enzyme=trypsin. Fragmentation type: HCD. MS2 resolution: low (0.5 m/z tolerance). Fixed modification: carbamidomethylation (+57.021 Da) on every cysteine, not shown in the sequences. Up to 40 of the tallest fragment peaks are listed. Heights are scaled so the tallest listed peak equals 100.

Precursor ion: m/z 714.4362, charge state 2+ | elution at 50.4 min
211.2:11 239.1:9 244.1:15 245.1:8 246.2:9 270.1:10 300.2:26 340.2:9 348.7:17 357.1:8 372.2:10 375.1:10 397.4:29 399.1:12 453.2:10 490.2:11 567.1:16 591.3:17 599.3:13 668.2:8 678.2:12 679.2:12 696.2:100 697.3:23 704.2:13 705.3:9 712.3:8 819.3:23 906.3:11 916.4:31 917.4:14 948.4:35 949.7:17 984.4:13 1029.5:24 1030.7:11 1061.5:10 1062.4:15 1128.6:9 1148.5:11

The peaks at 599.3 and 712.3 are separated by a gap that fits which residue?
Observed difference: 113.0. Matching residue: leucine or isoleucine (L/I). Residue mass: 113.1.

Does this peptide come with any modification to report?
No modification to report.

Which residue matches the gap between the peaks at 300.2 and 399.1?
Taking the difference yields 98.9, in agreement with valine (V), residue mass 99.1.

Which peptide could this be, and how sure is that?
EGIVLGFIGGIKPK
Match confidence: 99%
Competing matches: n/a

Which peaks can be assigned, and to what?
ion	m/z
y2 +PK	244.1
y3 +K	372.2
y6 +GGI	599.3
y7 +I	712.3
y9 +GF	916.4
y10 +L	1029.5
y11 +V	1128.6
b3 +EGI	300.2
b4 +V	399.1
y9 M+1	917.4
y10 M+1	1030.7